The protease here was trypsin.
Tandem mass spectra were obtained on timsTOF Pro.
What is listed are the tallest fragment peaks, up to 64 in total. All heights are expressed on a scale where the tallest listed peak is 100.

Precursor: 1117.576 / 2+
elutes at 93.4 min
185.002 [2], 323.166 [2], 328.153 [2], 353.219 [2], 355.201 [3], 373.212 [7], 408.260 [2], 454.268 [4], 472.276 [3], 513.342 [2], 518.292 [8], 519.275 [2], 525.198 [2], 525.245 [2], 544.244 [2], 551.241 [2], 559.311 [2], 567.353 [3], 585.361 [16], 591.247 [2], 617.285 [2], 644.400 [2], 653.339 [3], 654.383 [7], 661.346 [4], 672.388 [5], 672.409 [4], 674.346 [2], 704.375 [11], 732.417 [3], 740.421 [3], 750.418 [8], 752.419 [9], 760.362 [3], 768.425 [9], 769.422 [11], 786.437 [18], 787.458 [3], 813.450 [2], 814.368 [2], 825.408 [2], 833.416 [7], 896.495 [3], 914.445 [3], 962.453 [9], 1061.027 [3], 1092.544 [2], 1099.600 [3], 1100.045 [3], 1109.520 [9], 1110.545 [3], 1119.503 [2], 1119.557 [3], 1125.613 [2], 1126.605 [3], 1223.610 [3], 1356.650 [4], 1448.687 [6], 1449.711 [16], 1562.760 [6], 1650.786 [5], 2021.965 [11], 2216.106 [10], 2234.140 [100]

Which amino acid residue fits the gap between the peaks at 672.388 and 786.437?
That is a gap of 114.049, so it matches asparagine (N) (residue mass 114.043).

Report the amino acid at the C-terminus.
K, that is, lysine.

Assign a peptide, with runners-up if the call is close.
  IVASTLSNPELFEEWTGNVK | 99%

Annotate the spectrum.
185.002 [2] ?, 323.166 [2] ?, 328.153 [2] ?, 353.219 [2] b4-H2O, 355.201 [3] ?, 373.212 [7] ?, 408.260 [2] ?, 454.268 [4] b5-H2O, 472.276 [3] b5, 513.342 [2] ?, 518.292 [8] y5, 519.275 [2] ?, 525.198 [2] ?, 525.245 [2] ?, 544.244 [2] ?, 551.241 [2] ?, 559.311 [2] ?, 567.353 [3] b6-H2O, 585.361 [16] b6, 591.247 [2] ?, 617.285 [2] ?, 644.400 [2] a7, 653.339 [3] ?, 654.383 [7] b7-H2O, 661.346 [4] ?, 672.388 [5] b7, 672.409 [4] ?, 674.346 [2] ?, 704.375 [11] y6, 732.417 [3] ?, 740.421 [3] ?, 750.418 [8] ?, 752.419 [9] ?, 760.362 [3] ?, 768.425 [9] b8-H2O, 769.422 [11] b8-NH3, 786.437 [18] b8, 787.458 [3] ?, 813.450 [2] ?, 814.368 [2] ?, 825.408 [2] y14 2+, 833.416 [7] y7, 896.495 [3] ?, 914.445 [3] ?, 962.453 [9] y8, 1061.027 [3] y19 2+, 1092.544 [2] ?, 1099.600 [3] ?, 1100.045 [3] ?, 1109.520 [9] y9, 1110.545 [3] ?, 1119.503 [2] ?, 1119.557 [3] ?, 1125.613 [2] b11, 1126.605 [3] ?, 1223.610 [3] ?, 1356.650 [4] ?, 1448.687 [6] y12, 1449.711 [16] ?, 1562.760 [6] y13, 1650.786 [5] ?, 2021.965 [11] y18, 2216.106 [10] ?, 2234.140 [100] p

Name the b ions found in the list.
b5, b6, b7, b8 and b11.

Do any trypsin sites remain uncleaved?
Zero missed sites.

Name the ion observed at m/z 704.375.
The annotation at m/z 704.375 is y6, which stands for the last 6 residues (WTGNVK), charge 1+.